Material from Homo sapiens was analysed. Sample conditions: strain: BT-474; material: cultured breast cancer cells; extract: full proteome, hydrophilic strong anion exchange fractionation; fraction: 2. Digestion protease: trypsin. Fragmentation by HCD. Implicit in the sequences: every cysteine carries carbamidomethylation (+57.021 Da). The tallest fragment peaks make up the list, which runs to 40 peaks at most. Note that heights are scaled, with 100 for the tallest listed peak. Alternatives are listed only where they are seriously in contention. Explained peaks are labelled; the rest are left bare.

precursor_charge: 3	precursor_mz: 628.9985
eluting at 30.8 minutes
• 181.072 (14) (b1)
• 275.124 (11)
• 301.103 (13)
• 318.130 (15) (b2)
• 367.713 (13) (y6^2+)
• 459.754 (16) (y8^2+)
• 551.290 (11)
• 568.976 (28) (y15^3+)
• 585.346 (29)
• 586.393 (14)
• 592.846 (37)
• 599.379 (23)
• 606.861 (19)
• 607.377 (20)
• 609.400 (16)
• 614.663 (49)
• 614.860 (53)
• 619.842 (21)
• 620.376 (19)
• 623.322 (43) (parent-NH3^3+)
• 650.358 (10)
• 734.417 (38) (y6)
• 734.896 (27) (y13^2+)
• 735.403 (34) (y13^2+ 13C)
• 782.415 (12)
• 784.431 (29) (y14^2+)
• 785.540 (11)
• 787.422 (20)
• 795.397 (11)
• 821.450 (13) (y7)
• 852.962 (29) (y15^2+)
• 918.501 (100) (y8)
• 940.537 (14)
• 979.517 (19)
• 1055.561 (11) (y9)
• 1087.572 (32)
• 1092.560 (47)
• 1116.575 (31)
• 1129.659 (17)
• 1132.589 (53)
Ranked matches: {"[Carbamyl]-HHVLQTAHPSPLSVYR": "90%"}
Molecular formula: C84H129N27O23 | Backbone bonds with an ion: 7 of 15 | Protein: Uracil-DNA glycosylase (UNG, P13051) | Organism: Homo sapiens | Observed mass: 1883.974 Da